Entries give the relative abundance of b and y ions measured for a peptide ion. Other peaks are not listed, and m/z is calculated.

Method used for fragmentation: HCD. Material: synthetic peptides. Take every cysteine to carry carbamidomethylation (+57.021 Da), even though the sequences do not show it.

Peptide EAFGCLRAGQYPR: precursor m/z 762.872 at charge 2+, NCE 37
175.119   510 y1
201.087   573 b2
272.172   583 y2
348.155   104 b3
424.230   42 y7(2+)
435.235   240 y3
480.772   156 y8(2+)
560.788   42 y9(2+)
563.294   31 y4
589.298   125 y10(2+)
620.315   552 y5
662.833   146 y11(2+)
691.352   1000 y6
698.351   760 y12(2+)
834.393   198 b7
962.451   125 b9
1090.510   406 b10
1253.573   333 b11
1350.626   42 b12

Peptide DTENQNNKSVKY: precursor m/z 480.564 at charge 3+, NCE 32
182.081   530 y1
217.082   620 b2
310.176   1000 y2
312.689   30 y5(2+)
346.124   30 b3
369.711   60 y6(2+)
409.245   120 y3
426.732   160 y7(2+)
460.167   30 b4
490.762   180 y8(2+)
496.277   400 y4
547.783   740 y9(2+)
588.226   10 b5
612.304   560 y10(2+)
624.372   110 y5
629.805   40 b11(2+)
662.828   60 y11(2+)
738.414   130 y6
852.457   250 y7
980.516   70 y8
1094.559   10 y9

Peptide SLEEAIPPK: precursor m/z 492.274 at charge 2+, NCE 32
147.113   30 y1
201.123   170 b2
244.166   120 y2
330.166   30 b3
341.218   1000 y3
454.302   30 y4
459.209   20 b4
525.340   30 y5
530.246   40 b5
654.382   80 y6
740.383   10 b7
783.425   190 y7

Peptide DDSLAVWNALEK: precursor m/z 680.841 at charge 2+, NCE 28
147.113   90 y1
231.061   230 b2
276.155   70 y2
318.093   480 b3
389.239   90 y3
430.237   10 y7(2+)
431.177   160 b4
460.277   100 y4
502.214   320 b5
574.320   220 y5
601.283   70 b6
760.399   920 y6
787.362   20 b7
859.467   720 y7
930.504   1000 y8
972.442   20 b9
1043.588   110 y9
1130.620   60 y10

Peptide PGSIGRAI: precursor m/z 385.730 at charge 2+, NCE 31
132.102   10 y1
155.081   150 b2
203.139   10 y2
242.114   70 b3
284.664   10 b6(2+)
320.182   20 b7(2+)
359.240   10 y3
416.262   170 y4
529.346   100 y5
616.378   290 y6
673.399   1000 y7